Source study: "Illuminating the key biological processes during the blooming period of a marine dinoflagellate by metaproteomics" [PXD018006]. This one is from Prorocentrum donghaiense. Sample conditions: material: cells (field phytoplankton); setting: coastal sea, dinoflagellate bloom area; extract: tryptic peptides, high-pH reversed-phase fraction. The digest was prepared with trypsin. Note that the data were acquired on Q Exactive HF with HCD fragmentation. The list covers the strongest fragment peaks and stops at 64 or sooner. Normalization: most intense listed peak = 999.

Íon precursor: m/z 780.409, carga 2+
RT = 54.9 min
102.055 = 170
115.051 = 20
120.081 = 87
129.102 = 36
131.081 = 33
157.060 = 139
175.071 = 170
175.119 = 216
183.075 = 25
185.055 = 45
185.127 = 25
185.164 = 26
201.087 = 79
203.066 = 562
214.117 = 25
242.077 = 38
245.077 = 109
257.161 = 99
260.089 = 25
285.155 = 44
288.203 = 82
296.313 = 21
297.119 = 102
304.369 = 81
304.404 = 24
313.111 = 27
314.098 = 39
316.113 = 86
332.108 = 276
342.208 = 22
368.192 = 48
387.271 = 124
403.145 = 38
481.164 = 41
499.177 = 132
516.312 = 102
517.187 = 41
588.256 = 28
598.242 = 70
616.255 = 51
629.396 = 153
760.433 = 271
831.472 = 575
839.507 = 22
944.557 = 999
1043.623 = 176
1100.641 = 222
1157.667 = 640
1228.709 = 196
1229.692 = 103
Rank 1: SDEAGGVLAMLEVIR
Certainty: 99%
Next best: none found
Modifications: none
Formula: C66H114N18O23S
Theoretical neutral mass: 1558.8025 Da
Explained intensity: 85%
Cleavages seen: 13 of 14
Residues the ladder does not order: S1-D2
Peaks accounted for:
102.055 = 170 immonium E
115.051 = 20 internal-GG
120.081 = 87 none
129.102 = 36 none
131.081 = 33 none
157.060 = 139 none
175.071 = 170 a2
175.119 = 216 y1
183.075 = 25 internal-EA-H2O
185.055 = 45 b2-H2O
185.127 = 25 internal-LA
185.164 = 26 none
201.087 = 79 internal-EA
203.066 = 562 b2
214.117 = 25 internal-GGV
242.077 = 38 none
245.077 = 109 internal-DE
257.161 = 99 none
260.089 = 25 none
285.155 = 44 internal-AGGV
288.203 = 82 y2
296.313 = 21 none
297.119 = 102 none
304.369 = 81 none
304.404 = 24 none
313.111 = 27 none
314.098 = 39 b3-H2O
316.113 = 86 internal-DEA
332.108 = 276 b3
342.208 = 22 none
368.192 = 48 none
387.271 = 124 y3
403.145 = 38 b4
481.164 = 41 none
499.177 = 132 b6-H2O
516.312 = 102 y4
517.187 = 41 b6
588.256 = 28 none
598.242 = 70 b7-H2O
616.255 = 51 b7
629.396 = 153 y5
760.433 = 271 y6
831.472 = 575 y7
839.507 = 22 none
944.557 = 999 y8
1043.623 = 176 y9
1100.641 = 222 y10
1157.667 = 640 y11
1228.709 = 196 y12
1229.692 = 103 none